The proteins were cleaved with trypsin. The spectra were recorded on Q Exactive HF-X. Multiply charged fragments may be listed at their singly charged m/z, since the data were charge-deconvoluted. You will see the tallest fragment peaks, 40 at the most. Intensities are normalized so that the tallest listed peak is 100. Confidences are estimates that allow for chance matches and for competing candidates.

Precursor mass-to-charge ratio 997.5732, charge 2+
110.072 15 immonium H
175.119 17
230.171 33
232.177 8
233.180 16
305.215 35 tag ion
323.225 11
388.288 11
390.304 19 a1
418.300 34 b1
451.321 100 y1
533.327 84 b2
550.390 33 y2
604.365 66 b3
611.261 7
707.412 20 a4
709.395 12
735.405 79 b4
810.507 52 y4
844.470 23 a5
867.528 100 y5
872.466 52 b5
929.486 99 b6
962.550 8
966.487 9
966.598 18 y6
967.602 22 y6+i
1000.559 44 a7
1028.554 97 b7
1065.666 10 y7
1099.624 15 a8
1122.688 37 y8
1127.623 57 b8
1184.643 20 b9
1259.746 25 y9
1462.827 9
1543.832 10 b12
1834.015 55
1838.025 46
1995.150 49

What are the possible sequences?
[TMTpro]-IDAMHGVVGPYVK[TMTpro] (confidence 99%)

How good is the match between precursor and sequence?
The computed m/z is 997.5731; the error is therefore +0.1 ppm.

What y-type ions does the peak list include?
y1, y2, y4, y5, y6, y7, y8 and y9.

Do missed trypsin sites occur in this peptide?
None present.

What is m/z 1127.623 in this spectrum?
What appears at m/z 1127.623 is b8, namely the first 8 residues (IDAMHGVV), charge 1+.